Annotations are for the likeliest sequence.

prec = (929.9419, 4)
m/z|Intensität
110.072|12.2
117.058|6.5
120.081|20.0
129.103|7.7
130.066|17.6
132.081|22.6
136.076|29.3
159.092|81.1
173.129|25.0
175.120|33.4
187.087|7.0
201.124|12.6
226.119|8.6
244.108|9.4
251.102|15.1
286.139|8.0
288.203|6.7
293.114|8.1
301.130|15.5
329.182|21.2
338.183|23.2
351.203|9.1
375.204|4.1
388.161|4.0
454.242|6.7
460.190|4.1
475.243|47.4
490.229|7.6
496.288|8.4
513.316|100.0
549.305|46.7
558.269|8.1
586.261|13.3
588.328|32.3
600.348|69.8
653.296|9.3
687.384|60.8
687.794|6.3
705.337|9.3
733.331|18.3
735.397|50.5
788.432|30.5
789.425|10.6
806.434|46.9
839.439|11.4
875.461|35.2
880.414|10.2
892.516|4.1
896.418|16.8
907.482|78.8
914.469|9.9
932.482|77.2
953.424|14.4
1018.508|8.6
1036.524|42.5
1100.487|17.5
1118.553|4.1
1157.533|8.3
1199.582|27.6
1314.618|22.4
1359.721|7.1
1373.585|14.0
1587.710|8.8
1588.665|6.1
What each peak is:
175.120 → y1
338.183 → y2
475.243 → y3
588.328 → y4
735.397 → y5
806.434 → y6
907.482 → y7
454.242 → y7^2
1036.524 → y8
1199.582 → y9
1314.618 → y10
1118.553 → y28^3
1018.508 → y8-H2O
286.139 → int(LGD)
110.072 → immonium H
120.081 → immonium F
136.076 → immonium Y
Assignment: [+42.0106]-GYTVARIKLGDYHFYGFGTDVDYETAFIHYR
Confidence in the match: 90%
Formula: C175H242N42O49
Protein match: Protein sel-1 homolog 1 (SEL1L, Q9UBV2)
Position in protein: 625-655
Protein's organism: Homo sapiens
Order taken from the database: G1-T3, V4-V21

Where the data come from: Taxon: Homo sapiens. Fragmentation used: HCD.